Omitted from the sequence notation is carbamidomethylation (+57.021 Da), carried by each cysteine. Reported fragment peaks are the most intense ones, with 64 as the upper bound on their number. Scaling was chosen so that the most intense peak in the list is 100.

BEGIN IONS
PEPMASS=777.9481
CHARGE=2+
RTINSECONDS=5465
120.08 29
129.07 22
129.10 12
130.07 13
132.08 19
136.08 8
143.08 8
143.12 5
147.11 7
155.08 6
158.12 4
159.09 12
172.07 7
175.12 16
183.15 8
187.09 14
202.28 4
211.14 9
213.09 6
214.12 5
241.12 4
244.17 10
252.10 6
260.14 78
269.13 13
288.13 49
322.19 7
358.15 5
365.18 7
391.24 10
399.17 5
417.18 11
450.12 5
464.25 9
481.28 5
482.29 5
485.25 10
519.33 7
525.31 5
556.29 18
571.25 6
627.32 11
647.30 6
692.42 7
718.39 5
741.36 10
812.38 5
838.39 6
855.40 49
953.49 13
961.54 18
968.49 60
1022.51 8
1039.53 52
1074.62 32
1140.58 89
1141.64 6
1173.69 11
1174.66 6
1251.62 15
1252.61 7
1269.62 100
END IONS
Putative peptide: NGPLVILDDVKFPK (99%)
Formula: C73H119N17O20
Theoretical neutral mass: 1553.8817 Da
Matched intensity: 19%
Bond coverage: 9 of 13
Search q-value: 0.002
Neutral mass: 1553.882 Da
Order taken from the database: N1-G2, L7-V10
Annotated peaks: y1 (147.11), y2 (244.17), y3 (391.24), y4 (519.33), y8 (961.54), y9 (1074.62), y10 (1173.69), y12++ (692.42), b2 (172.07), b3 (269.13), b5 (481.28), y1-H2O (129.10), b3-NH3 (252.10), b4-NH3 (365.18), b5-NH3 (464.25), F immonium (120.08)

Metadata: The protease used was trypsin. The spectra were recorded on Q Exactive HF.